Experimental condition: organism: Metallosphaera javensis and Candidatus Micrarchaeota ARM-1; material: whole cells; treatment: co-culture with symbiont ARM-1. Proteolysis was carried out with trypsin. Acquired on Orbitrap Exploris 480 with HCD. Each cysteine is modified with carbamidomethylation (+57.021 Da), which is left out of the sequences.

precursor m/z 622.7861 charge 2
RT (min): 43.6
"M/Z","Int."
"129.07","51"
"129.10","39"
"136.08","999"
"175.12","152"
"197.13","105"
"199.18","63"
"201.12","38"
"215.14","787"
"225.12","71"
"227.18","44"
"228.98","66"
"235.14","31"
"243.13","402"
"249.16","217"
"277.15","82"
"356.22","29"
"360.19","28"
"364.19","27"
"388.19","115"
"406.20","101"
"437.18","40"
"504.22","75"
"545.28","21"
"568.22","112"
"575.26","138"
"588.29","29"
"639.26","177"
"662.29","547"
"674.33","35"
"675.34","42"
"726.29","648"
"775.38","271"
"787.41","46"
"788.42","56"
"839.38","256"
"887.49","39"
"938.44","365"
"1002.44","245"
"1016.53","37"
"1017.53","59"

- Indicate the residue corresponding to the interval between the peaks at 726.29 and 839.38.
  The step is 113.09; leucine or isoleucine (L/I) has residue mass 113.08 and matches it.

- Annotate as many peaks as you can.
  {"Imm-Y": 136.08, "a2": 215.14, "y6": 726.29, "y6-64": 662.29, "b2": 243.13, "y8-64": 938.44, "y7-64": 775.38, "y7": 839.38, "y8": 1002.44, "internal-IY-28": 249.16, "y5": 639.26, "y1": 175.12, "y5-64": 575.26, "b3-18": 388.19, "y4": 568.22, "b3": 406.20, "internal-IY": 277.15, "y4-64": 504.22, "b2-18": 225.12, "y3": 437.18, "internal-LS": 201.12, "internal-YLS": 364.19}

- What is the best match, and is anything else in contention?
  EIYLSAMM(ox)DR
Confidence in the match: 95%
Other possibilities: EIYLSAM(ox)MDR (5%)
Same sequence; the site is what is uncertain.